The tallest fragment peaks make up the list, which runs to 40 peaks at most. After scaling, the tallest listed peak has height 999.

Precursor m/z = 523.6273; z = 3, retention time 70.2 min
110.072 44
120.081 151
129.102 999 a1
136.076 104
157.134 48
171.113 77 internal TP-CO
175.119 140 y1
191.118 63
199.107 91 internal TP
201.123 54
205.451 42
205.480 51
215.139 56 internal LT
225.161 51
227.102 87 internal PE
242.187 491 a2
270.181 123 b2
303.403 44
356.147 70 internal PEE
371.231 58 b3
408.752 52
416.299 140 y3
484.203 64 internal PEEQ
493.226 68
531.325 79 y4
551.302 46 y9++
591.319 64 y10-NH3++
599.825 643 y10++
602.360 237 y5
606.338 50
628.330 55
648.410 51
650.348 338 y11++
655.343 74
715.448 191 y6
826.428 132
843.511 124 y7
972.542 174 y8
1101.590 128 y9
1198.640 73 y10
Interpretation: [Carbamidomethyl]-VLTPEEQLADKLR, probability 0.65
Observed mass: 1567.860 Da

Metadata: Biological source: Homo sapiens. Recorded for this sample: material: cells; extract: anti-Flag immunoprecipitation. Protease used: trypsin. Instrument = Q Exactive HF; fragmentation = HCD.